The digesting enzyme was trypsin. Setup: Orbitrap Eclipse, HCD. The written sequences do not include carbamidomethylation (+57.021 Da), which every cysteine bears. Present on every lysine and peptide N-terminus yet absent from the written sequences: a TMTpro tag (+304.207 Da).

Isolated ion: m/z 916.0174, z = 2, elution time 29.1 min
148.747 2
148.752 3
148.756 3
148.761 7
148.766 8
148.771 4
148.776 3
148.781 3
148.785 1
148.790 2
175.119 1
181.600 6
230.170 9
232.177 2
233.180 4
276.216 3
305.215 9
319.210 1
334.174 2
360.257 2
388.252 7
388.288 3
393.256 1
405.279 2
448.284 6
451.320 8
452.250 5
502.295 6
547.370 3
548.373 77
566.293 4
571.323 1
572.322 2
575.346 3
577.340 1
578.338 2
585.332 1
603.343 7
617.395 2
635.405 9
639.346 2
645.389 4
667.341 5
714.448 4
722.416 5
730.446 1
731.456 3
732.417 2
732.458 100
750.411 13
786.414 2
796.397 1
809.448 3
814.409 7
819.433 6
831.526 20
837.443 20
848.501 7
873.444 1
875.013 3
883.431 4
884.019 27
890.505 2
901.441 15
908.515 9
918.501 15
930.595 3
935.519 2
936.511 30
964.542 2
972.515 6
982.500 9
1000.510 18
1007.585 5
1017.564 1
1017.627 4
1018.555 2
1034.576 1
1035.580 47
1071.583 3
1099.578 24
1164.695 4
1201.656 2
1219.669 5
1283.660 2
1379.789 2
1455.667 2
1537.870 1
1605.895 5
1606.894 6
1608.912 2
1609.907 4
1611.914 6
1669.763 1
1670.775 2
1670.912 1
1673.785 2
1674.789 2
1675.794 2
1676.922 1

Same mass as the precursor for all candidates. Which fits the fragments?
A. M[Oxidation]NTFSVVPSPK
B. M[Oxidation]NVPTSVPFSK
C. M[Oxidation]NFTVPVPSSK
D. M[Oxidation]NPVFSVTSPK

Select A (M[Oxidation]NTFSVVPSPK). In terms of matched b and y ions, the counts are 17 for A, 4 for B, 6 for C and 7 for D.

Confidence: 99%
Peak labels: cleaved tag 305.215 | int. FSV 334.174 | y1 451.320 | b1 452.250 | b2-CH4SO 502.295 | y2 548.373 | b2 566.293 | b3-CH4SO 603.343 | y3-H2O 617.395 | y3 635.405 | a3 639.346 | b3 667.341 | y4-H2O 714.448 | y4 732.458 | b4-CH4SO 750.411 | a4 786.414 | b4-H2O 796.397 | b4 814.409 | y5 831.526 | b5-CH4SO 837.443 | a5 873.444 | b5-H2O 883.431 | p-CH4SO^2 884.019 | b5 901.441 | y6 930.595 | b6-CH4SO 936.511 | a6 972.515 | b6-H2O 982.500 | b6 1000.510 | y7 1017.627 | b7-CH4SO 1035.580 | a7 1071.583 | b7 1099.578 | y8 1164.695 | b9-CH4SO 1219.669 | b9 1283.660 | y10 1379.789